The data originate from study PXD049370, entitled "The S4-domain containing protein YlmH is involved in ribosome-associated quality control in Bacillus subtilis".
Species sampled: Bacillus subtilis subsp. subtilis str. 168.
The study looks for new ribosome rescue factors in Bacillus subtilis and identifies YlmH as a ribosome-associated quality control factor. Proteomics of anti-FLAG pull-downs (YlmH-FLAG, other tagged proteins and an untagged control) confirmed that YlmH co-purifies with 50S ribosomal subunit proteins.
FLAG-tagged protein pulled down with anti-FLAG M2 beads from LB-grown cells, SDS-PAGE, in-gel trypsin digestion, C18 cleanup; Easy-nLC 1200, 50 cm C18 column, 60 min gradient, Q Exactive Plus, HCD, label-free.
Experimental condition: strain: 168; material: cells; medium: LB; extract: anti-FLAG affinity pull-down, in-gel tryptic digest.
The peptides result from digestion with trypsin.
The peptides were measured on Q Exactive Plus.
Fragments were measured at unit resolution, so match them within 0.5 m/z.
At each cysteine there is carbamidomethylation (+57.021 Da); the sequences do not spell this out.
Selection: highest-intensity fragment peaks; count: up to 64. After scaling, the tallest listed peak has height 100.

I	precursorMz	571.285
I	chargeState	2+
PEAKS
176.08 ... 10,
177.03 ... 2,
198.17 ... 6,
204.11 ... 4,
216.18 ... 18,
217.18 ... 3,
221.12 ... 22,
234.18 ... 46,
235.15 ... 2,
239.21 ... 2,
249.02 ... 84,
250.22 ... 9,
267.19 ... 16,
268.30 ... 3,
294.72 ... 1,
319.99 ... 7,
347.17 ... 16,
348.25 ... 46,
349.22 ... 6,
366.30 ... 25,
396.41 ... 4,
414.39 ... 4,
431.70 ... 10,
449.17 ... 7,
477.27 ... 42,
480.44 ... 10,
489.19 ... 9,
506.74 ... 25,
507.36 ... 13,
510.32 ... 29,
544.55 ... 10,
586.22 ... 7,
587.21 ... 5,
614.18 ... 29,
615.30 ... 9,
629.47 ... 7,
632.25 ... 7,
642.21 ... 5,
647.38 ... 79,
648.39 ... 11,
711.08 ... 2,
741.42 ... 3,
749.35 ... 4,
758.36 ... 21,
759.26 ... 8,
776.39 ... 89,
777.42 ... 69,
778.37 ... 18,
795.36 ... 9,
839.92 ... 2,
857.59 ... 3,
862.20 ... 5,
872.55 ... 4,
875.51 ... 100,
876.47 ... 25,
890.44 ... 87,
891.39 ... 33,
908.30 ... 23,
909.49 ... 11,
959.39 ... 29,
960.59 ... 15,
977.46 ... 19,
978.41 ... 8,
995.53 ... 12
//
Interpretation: EHVEHYISK
Confidence in the match: 99%
Also possible: n/a
Modified residues: none
Elemental formula: C51H76N14O16
Theoretical neutral mass: 1140.5564 Da
Bonds covered: 8 of 8
Protein match: Ribosomal RNA small subunit methyltransferase I (rsmI, P37544)
Protein positions: 254-262
Taxon: Bacillus subtilis
Measured neutral mass: 1140.555 Da
Order not fixed by the main ion series: none
Ion assignments:
234.18 y(2)
347.17 y(3)
510.32 y(4)
647.38 y(5)
776.39 y(6)
875.51 y(7)
506.74 y(8)^2+
267.19 b(2)
366.30 b(3)
632.25 b(5)
795.36 b(6)
908.30 b(7)
995.53 b(8)
216.18 y(2)-H2O
629.47 y(5)-H2O
758.36 y(6)-H2O
857.59 y(7)-H2O
348.25 b(3)-H2O
477.27 b(4)-H2O
890.44 b(7)-H2O
977.46 b(8)-H2O
239.21 a(2)
648.39 y(5) M+1
759.26 y(6)-H2O M+1
876.47 y(7) M+1
891.39 b(7)-H2O M+1
909.49 b(7) M+1
978.41 b(8)-H2O M+1